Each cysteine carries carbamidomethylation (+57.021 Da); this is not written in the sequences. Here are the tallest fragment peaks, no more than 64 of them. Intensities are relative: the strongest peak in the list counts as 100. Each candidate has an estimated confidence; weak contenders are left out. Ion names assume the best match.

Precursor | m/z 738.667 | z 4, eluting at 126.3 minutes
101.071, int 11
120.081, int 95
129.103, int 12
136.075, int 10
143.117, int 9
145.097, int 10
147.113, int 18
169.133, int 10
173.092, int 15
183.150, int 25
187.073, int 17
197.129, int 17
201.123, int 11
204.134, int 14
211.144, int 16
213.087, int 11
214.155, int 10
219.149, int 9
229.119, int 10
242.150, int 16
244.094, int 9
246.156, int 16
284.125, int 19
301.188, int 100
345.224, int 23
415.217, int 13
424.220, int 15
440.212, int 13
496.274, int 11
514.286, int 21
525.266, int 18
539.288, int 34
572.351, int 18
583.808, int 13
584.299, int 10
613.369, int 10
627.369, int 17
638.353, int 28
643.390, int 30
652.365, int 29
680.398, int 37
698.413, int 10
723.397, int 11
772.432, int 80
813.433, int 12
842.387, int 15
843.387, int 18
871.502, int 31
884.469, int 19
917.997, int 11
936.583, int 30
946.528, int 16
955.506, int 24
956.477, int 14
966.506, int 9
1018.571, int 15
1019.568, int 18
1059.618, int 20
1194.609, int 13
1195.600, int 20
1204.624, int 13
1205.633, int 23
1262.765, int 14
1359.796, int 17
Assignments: 147.11 -> y1; 204.13 -> y2; 301.19 -> y3; 613.37 -> y6; 936.58 -> y9; 1262.77 -> y13; 1359.80 -> y14; 680.40 -> y14²⁺; 173.09 -> b2; 415.22 -> b4; 514.29 -> b5; 627.37 -> b6; 698.41 -> b7; 813.43 -> b8; 884.47 -> b9; 955.51 -> b10; 129.10 -> y1-H2O; 496.27 -> b5-H2O; 145.10 -> a2; 284.13 -> internal APD; 424.22 -> internal PPGTA; 525.27 -> internal PDAIQ; 638.35 -> internal PDAIQL; 101.07 -> immonium Q
Plausible peptides: {"TAIEVIADAAPDAIQLPPGTAPLLQAIPGK": 0.99}
Molecular formula: C134H223N33O41 | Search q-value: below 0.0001 | Residues whose order the peaks leave open: T1-A2, I3-E4, P11-L16, P18-A21, P22-L24, Q25-I27

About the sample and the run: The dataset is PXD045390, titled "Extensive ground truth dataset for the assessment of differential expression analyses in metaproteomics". The protease used was trypsin. Mass spectrometer: Orbitrap Exploris 480. Fragmentation method: HCD.